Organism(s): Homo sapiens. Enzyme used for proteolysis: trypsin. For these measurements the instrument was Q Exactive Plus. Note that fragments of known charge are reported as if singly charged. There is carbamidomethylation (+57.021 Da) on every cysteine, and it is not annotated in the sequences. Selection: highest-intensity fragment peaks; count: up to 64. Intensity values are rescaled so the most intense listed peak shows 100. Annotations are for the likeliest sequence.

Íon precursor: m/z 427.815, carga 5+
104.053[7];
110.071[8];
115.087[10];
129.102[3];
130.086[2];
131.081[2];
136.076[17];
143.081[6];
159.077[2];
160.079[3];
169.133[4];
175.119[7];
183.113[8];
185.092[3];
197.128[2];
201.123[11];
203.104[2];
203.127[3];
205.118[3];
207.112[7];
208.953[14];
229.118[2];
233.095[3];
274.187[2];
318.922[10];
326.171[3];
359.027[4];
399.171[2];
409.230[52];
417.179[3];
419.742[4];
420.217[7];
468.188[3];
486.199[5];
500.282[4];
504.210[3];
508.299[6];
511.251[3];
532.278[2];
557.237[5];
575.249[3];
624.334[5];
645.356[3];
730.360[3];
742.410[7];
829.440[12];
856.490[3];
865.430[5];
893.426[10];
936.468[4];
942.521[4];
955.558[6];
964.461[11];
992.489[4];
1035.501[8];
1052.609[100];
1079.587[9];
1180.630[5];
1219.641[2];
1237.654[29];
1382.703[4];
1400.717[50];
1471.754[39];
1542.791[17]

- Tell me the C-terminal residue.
  Arginine (R).

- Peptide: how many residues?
  A total of 20 residues.

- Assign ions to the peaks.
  [(175.12, "y1"), (409.23, "y3"), (205.12, "y3++"), (508.30, "y4"), (645.36, "y5"), (742.41, "y6"), (829.44, "y7"), (942.52, "y8"), (1079.59, "y9"), (1180.63, "y10"), (1237.65, "y11"), (1400.72, "y12"), (1471.75, "y13"), (1542.79, "y14"), (233.10, "b2"), (1219.64, "y11-H2O"), (1382.70, "y12-H2O"), (417.18, "b4-H2O"), (504.21, "b5-H2O"), (575.25, "b6-H2O"), (115.09, "internal-AA-CO"), (131.08, "internal-SA-CO"), (143.08, "internal-AA"), (159.08, "internal-SA"), (169.13, "internal-VP-CO"), (183.11, "internal-LS-H2O"), (185.09, "internal-SP"), (197.13, "internal-VP"), (201.12, "internal-LS"), (203.10, "internal-TT"), (104.05, "imm(M)"), (110.07, "imm(H)"), (136.08, "imm(Y)")]

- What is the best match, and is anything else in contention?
  MTTTSAAAYGTHLSPHVPHR, 99%

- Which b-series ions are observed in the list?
  b2.

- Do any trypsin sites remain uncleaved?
  The peptide contains none.

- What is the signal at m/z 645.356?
  What appears at m/z 645.356 is y5, namely the last 5 residues (HVPHR), charge 1+.